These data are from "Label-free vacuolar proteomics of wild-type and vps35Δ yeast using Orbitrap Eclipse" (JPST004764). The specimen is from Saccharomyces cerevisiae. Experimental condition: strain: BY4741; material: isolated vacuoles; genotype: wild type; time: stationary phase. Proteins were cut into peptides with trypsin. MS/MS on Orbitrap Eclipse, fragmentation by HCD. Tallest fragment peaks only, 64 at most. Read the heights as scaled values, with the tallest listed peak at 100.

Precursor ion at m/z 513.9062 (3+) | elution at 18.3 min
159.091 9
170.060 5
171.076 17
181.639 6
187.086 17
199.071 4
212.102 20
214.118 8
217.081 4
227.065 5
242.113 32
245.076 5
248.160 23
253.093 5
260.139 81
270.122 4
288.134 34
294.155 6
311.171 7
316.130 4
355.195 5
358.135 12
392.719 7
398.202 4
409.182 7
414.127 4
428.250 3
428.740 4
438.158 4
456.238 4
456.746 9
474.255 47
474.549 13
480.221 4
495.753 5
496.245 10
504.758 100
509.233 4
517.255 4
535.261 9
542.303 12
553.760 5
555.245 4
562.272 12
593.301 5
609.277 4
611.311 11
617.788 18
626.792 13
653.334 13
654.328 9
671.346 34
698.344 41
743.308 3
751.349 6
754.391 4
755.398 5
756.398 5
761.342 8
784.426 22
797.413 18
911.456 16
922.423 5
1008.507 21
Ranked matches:
- TWEDPNVSHPETK (0.99)
Mods: none
Calculated mass: 1538.7001 Da
Error: -2.2 ppm
Cleavages seen: 10 of 12
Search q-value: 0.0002
Source protein: Inorganic pyrophosphatase (IPP1, P00817)
Location: 100-112
Precursor neutral mass: 1538.697 Da
Termini: one end was not made by the enzyme
Fragment assignments:
| m/z | ion |
|---|---|
| 159.091 | Imm-W |
| 212.102 | internal PN |
| 214.118 | internal NV |
| 217.081 | internal ED-CO |
| 227.065 | internal ED-H2O |
| 245.076 | internal ED |
| 248.160 | y2+ |
| 260.139 | a2+ |
| 270.122 | b2-H2O+ |
| 288.134 | b2+ |
| 311.171 | internal PNV |
| 316.130 | internal WE |
| 398.202 | internal PNVS |
| 474.255 | y4+ |
| 480.221 | y12+++ |
| 495.753 | y9-H2O++ |
| 496.245 | y9-NH3++ |
| 504.758 | y9++ |
| 535.261 | internal PNVSH |
| 553.760 | y10-NH3++ |
| 562.272 | y10++ |
| 593.301 | y5-H2O+ |
| 611.311 | y5+ |
| 617.788 | y11-H2O++ |
| 626.792 | y11++ |
| 698.344 | y6+ |
| 797.413 | y7+ |
| 911.456 | y8+ |
| 1008.507 | y9+ |